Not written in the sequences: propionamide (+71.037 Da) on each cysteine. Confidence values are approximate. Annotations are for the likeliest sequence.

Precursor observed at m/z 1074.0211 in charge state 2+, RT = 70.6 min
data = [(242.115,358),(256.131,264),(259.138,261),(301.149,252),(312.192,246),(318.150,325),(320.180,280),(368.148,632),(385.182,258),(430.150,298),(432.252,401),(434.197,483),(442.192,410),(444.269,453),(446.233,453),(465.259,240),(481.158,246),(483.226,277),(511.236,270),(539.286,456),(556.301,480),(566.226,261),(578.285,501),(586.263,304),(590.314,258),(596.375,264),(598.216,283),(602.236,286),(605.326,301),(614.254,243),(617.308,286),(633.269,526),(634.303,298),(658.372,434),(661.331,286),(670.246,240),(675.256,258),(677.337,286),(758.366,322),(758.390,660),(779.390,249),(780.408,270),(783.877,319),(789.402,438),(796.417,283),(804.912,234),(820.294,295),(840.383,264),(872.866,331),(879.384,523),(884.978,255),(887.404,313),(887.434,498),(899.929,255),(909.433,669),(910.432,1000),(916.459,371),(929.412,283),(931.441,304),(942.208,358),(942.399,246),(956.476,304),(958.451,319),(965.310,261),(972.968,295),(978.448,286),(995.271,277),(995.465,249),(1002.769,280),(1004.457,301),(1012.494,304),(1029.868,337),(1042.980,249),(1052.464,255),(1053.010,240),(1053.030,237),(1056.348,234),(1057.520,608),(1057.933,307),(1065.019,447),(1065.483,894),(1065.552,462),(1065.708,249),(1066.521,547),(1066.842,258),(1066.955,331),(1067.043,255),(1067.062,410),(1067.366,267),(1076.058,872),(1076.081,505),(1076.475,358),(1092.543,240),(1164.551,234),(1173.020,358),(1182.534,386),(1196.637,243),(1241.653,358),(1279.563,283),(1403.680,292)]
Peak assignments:
446.233  y4
779.390  b7-H2O
879.384  y7
909.433  y16++
978.448  y8
1065.019  parent-H2O++
1065.483  y9
1164.551  y10
1279.563  y11
Ranking: {"SLEPQEIADVSVQMCSPSR": "highly likely"}
Mods: only the fixed ones | Elemental formula: C88H147N25O33S2 | Calculated mass: 2146.0035 Da | Matched intensity: 12% | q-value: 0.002 | Organism: Homo sapiens | Stretches of unproven order: S1-E3, P4-A8, Q13-C15, S16-R19

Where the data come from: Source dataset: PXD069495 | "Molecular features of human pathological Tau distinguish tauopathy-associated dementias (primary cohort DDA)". organism=Homo sapiens. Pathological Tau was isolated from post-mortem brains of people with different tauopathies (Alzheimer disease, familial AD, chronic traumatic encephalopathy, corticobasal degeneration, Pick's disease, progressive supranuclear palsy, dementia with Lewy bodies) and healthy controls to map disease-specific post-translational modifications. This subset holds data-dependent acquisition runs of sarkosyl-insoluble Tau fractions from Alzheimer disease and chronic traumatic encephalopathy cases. Experimental condition: material: cerebral cortex; clinical group: Alzheimer disease; extract: sarkosyl-insoluble fraction. Proteins were digested with trypsin. Instrument for these spectra: timsTOF Pro.